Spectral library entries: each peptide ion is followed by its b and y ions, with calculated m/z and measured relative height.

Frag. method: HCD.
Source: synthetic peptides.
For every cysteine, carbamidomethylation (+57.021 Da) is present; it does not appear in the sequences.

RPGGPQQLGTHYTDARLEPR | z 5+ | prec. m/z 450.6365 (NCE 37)
175.119 15 y1
224.138 1 y5 3+
233.132 4 b5 2+
254.161 12 b2
272.172 74 y2
297.161 4 b6 2+
311.183 10 b3
361.191 2 b7 2+
368.204 100 b4
371.222 78 y6 2+
401.214 2 y3
419.883 8 y10 3+
465.257 6 b5
472.572 4 y12 3+
479.259 9 y8 2+
510.267 1 y13 3+
514.298 7 y4
560.791 22 y9 2+
593.315 10 b6
629.320 10 y10 2+
679.844 3 y11 2+
708.355 13 y12 2+
721.374 2 b7
741.437 2 y6
764.897 3 y13 2+

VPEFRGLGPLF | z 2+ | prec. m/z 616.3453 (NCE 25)
166.086 6 y1
197.128 5 b2
279.170 1 y2
326.171 2 b3
376.223 4 y3
428.737 1 b8 2+
433.245 6 y4
473.239 1 b4
477.264 7 b9 2+
518.285 1 y9 2+
533.806 21 b10 2+
546.329 1 y5
566.811 100 y10 2+
603.350 1 y6
629.341 2 b5
686.362 1 b6
759.451 2 y7
799.446 7 b7
856.468 6 b8
906.520 5 y8
953.520 1 b9
1035.562 11 y9
1066.604 5 b10
1132.615 7 y10

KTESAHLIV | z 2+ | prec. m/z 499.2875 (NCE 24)
118.086 2 y1
230.150 1 b2
231.170 20 y2
327.664 16 b6 2+
344.254 1 y3
359.193 1 b3
384.206 84 b7 2+
440.748 100 b8 2+
481.313 2 y4
517.262 2 b5
552.350 1 y5
654.321 18 b6
767.405 36 b7
768.425 16 y7
869.473 15 y8
880.489 2 b8

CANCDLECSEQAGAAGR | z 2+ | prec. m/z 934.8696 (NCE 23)
175.119 13 y1
232.075 18 b2
232.140 70 y2
303.178 78 y3
346.118 25 b3
374.215 22 y4
431.236 86 y5
502.273 56 y6
506.149 19 b4
621.176 29 b5
630.332 37 y7
734.260 36 b6
759.374 25 y8
762.314 3 y14 2+
819.336 71 y15 2+
846.406 49 y9
854.854 3 y16 2+
863.302 49 b7
1006.437 100 y10
1023.333 19 b8
1110.365 8 b9
1135.480 70 y11
1239.407 14 b10
1248.564 26 y12
1363.591 26 y13
1367.466 17 b11
1438.503 26 b12
1495.525 3 b13
1523.621 18 y14
1566.562 19 b14
1637.599 20 b15

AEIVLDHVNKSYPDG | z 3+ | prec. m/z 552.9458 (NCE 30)
191.066 3 y2
201.087 65 b2
288.119 100 y3
314.171 10 b3
413.239 2 b4
451.182 9 y4
508.743 15 y9 2+
566.257 14 y10 2+
622.799 37 y11 2+
641.350 1 b6
666.309 3 y6
672.333 45 y12 2+
728.875 48 y13 2+
780.352 12 y7
793.396 7 y14 2+
879.421 7 y8
1016.480 4 y9
1131.506 4 y10
1244.591 4 y11

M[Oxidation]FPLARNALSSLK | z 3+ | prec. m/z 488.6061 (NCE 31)
147.113 11 y1
260.197 4 y2
295.111 6 b2
347.229 2 y3
366.697 1 b6 2+
392.164 1 b3
434.261 3 y4
444.767 1 y8 2+
459.237 1 b8 2+
480.285 6 y9 2+
536.827 9 y10 2+
547.345 2 y5
585.354 100 y11 2+
658.888 8 y12 2+
732.425 1 y7
959.563 1 y9

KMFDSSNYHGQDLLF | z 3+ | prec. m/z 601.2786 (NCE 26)
166.086 65 y1
260.143 1 b2
279.170 11 y2
407.211 1 b3
522.238 2 b4
555.737 1 b9 2+
584.248 1 b10 2+
648.277 3 b11 2+
705.791 56 b12 2+
762.333 100 b13 2+
818.875 73 b14 2+
973.408 1 b8
1110.467 1 b9

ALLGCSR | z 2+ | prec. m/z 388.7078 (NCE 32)
175.119 6 y1
185.128 22 b2
262.151 4 y2
296.647 2 y5 2+
422.182 7 y3
479.203 73 y4
592.287 100 y5
705.371 3 y6